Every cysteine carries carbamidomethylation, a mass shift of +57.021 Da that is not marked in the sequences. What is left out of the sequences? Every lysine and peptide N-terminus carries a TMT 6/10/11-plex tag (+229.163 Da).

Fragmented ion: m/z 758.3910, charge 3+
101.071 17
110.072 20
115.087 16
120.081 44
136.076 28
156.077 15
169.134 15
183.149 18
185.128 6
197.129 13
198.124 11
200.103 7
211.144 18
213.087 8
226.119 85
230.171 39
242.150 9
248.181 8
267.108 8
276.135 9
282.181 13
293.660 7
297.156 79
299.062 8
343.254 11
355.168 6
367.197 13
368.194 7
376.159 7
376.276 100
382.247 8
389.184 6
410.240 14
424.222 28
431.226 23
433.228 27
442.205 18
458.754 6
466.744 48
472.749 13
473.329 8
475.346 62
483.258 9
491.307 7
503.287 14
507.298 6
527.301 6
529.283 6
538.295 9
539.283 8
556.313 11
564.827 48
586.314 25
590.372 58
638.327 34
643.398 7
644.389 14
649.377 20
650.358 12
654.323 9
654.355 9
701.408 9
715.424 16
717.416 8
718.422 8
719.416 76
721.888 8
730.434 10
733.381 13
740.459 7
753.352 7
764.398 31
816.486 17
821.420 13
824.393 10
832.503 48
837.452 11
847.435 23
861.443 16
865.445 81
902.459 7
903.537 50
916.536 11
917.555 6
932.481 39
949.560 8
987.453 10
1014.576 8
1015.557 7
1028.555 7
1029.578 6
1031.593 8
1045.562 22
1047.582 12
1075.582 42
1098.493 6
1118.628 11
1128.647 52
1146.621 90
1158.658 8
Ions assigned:
ion	m/z
y1	156.077
y3	355.168
y4	442.205
y6	638.327
y7	753.352
y8	824.393
y9	987.453
b3	586.314
b4	733.381
b5	861.443
b6	932.481
b7	1045.562
b8	1158.658
y2-NH3	267.108
y10-NH3	1098.493
imm(Q)	101.071
imm(H)	110.072
imm(F)	120.081
imm(Y)	136.076
tag ion	230.171
Interpretation: NNQFQALLQYADPVSAQH (near certain, 99%)
Modifications: only the fixed ones | Elemental formula: C98[13C]4H154N27[15N]O31 | Theoretical neutral mass: 2272.1439 Da | Error: +3.2 ppm | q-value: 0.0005 | From protein: Polypyrimidine tract-binding protein 1 (Ptbp1, Q00438) | Position in protein: 218-235 | Protein's organism: Rattus norvegicus | Precursor neutral mass: 2272.151 Da

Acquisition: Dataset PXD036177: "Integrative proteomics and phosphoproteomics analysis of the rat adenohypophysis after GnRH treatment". This sample is of Rattus norvegicus origin. Experimental condition: material: adenohypophysis; multiplexed conditions: negative control and GnRH (gonadorelin) treated. Enzyme: trypsin. The fragmentation method was HCD, and the measurements were made on Q Exactive HF.